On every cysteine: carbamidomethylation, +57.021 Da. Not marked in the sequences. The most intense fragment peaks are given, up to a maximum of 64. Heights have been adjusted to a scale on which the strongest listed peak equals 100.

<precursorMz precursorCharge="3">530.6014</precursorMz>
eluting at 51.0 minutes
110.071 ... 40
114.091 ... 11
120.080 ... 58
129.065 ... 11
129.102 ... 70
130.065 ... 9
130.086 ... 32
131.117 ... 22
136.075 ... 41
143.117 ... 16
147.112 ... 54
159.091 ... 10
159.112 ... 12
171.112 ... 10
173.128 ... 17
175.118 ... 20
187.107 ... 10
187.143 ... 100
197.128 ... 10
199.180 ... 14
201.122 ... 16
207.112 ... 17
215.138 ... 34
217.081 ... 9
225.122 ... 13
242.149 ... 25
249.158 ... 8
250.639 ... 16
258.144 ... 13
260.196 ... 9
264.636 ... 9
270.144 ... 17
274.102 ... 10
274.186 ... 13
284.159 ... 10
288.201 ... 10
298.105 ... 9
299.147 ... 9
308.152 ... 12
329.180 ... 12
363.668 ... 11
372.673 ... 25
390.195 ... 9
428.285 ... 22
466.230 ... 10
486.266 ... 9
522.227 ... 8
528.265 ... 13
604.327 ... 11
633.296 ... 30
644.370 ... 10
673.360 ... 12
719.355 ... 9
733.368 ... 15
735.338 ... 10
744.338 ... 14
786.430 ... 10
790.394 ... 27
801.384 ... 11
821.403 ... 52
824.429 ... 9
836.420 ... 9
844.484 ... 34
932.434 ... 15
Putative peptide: SRFHSEIETLNEK (prob. 0.99)
Modifications: none | Chemical formula: C68H108N20O24 | Theoretical neutral mass: 1588.7845 Da | Error: -1.4 ppm | Intensity explained: 33% | Cleavages seen: 7 of 12 | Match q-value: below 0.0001 | Protein: Envoplakin-like (LOC115575925, A0A671U1Y1) | Taxon: Sparus aurata | Stretches of unproven order: S1-H4, T9-L10, N11-E12
Peaks accounted for:
110.07: immonium H
120.08: immonium F
129.10: y1-H2O+
130.09: y1-NH3+
147.11: y1+
258.14: y2-H2O+
264.64: b4++
299.15: b5-H2O++
308.15: b5++
329.18: internal TLN
363.67: b6-H2O++
372.67: b6++
390.20: y3+
528.27: b4+
604.33: y5+
733.37: y6+
744.34: b6+

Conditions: Derived from Sparus aurata. The sample: material: skin mucus; treatment: hypoxia. Cleaved with trypsin. The instrument in this experiment was Q Exactive.